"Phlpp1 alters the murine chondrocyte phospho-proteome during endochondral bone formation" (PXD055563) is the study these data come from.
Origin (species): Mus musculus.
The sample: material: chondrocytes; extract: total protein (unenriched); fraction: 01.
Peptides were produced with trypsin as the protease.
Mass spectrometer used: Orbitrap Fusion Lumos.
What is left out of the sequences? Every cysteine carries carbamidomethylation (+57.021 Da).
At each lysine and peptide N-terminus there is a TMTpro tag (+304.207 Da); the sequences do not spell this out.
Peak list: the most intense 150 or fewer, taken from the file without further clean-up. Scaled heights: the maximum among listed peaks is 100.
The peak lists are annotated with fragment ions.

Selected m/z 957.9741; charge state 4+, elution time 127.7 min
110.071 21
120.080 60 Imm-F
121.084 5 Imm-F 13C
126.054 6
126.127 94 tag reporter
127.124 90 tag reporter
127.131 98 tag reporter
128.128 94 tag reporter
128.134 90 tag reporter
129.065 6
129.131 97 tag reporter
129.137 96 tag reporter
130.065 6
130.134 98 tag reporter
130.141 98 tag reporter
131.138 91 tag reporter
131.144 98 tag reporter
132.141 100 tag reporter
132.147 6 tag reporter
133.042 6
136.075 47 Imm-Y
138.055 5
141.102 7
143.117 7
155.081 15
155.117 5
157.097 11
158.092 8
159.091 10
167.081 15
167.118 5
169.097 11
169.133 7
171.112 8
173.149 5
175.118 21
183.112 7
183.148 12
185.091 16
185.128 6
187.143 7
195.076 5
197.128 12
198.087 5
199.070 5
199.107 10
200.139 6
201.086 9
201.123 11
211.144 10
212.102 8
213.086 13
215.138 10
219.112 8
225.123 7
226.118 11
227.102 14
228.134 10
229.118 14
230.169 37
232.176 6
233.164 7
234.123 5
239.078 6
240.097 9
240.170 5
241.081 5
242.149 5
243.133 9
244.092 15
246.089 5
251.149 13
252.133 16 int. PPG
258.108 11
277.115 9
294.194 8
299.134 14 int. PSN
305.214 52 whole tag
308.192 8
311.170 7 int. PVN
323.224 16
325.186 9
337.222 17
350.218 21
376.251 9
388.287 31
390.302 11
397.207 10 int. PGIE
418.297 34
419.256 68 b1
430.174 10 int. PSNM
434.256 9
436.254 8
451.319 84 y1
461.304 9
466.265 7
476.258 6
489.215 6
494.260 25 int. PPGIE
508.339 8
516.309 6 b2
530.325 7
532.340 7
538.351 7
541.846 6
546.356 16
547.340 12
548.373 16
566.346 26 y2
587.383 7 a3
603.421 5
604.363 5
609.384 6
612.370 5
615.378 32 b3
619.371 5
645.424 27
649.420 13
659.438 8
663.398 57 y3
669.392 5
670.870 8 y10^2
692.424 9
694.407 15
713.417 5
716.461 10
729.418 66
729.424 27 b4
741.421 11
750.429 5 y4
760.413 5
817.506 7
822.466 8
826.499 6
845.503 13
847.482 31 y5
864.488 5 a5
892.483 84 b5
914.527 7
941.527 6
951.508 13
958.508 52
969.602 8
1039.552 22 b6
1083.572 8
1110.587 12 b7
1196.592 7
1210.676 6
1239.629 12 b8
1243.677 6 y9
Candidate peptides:
1. NPVNYFAEVEQMAFDPSNMPPGIEPSPDK: 99%
Modifications: only the fixed ones; Error: +0.0 ppm; Neutral mass: 3827.867 Da; Order taken from the database: V9-M19, P21-E24
Probable co-eluting peptide: ELFQEMNIELIPPYMIASK [z=3] - y2 538.351, b2 547.340, y3 609.384, b3 694.407, b4 822.466, b5 951.508, b7 1196.592, y8 1210.676